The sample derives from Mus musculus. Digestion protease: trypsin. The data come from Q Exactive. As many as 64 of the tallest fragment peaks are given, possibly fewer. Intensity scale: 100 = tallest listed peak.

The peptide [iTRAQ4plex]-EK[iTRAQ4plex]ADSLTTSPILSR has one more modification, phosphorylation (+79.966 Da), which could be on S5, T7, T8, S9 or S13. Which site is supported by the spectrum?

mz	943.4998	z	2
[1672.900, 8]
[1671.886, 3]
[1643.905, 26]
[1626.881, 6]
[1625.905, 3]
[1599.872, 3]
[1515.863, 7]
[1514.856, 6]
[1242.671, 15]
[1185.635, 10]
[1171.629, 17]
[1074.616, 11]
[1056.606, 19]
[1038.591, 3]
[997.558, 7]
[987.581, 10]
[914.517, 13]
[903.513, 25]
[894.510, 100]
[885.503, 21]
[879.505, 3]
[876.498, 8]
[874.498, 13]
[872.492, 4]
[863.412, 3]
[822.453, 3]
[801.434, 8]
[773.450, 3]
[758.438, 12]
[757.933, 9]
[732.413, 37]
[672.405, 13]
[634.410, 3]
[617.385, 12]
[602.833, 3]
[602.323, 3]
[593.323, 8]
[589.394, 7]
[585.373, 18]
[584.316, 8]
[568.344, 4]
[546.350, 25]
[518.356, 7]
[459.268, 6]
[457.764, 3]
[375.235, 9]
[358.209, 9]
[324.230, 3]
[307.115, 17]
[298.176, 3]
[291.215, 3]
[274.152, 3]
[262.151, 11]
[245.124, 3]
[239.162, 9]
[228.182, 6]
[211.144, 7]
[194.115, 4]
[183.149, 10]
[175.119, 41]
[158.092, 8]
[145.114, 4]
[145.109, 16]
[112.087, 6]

The modification is placed on S5, which gives [iTRAQ4plex]-EK[iTRAQ4plex]ADS[Phospho]LTTSPILSR. Looking at y8 at 874.498 and y9 at 987.581, the match is with S5, not with T7. ion(s): y7 at 773.450, y8 at 874.498 and y9 at 987.581 | fits: S5 | does not fit: T8. S5 accounts for y6 at 672.405, y8 at 874.498 and y9 at 987.581, which S9 cannot do.

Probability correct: 99%
Fragment annotation: 112.09 (imm(R-NH3)) | 145.11 (whole tag) | 158.09 (y1-NH3) | 175.12 (y1) | 183.15 (int PI-CO) | 211.14 (int PI) | 245.12 (y2-NH3) | 262.15 (y2) | 274.15 (b1) | 298.18 (int SPI) | 324.23 (int PIL) | 358.21 (y3-NH3) | 375.24 (y3) | 459.27 (int K[iTRAQ4plex]AD) | 518.36 (a2) | 546.35 (b2) | 568.34 (y5-NH3) | 585.37 (y5) | 589.39 (a3) | 602.32 (b9-H3PO4++) | 617.39 (b3) | 672.41 (y6) | 732.41 (b4) | 757.93 (y13-H3PO4++) | 758.44 (y13-H3PO4++ isotope) | 773.45 (y7) | 801.43 (b5-H3PO4) | 874.50 (y8) | 894.51 (p-H3PO4++) | 914.52 (b6-H3PO4) | 987.58 (y9) | 1056.61 (y10-H3PO4) | 1171.63 (y11-H3PO4) | 1242.67 (y12-H3PO4) | 1514.86 (y13-H3PO4) | 1515.86 (y13-H3PO4 isotope)